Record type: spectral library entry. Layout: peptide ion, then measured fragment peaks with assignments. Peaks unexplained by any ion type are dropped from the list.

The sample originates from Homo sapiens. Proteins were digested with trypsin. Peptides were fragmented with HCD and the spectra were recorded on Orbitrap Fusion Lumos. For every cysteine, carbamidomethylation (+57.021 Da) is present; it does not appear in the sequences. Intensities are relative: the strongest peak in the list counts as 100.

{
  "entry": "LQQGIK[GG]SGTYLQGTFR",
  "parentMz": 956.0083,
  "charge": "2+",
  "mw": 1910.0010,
  "ions": [[175.1181, 8, "y1"], [225.1240, 7, "b2-17"], [242.1492, 29, "b2"], [299.1727, 18, "QGI internal"], [322.1896, 7, "y2"], [370.2064, 11, "b3"], [427.2298, 17, "b4"], [480.2585, 20, "y4"], [540.3170, 18, "b5"], [608.3174, 16, "y5"], [721.3983, 18, "y6"], [782.4605, 12, "b6"], [826.4338, 10, "y14-18^2"], [826.9280, 41, "y14-17^2"], [884.4670, 13, "y7"], [885.4722, 14, "y7 M+1"], [890.9697, 9, "y15-17^2"], [891.4707, 13, "y15-17^2 M+1"], [1042.5374, 54, "y9"], [1129.5640, 100, "y10"], [1371.7024, 79, "y11"], [1484.8091, 11, "y12"], [1541.8059, 44, "y13"], [1652.8311, 10, "y14-17"]]
}
Certainty: firm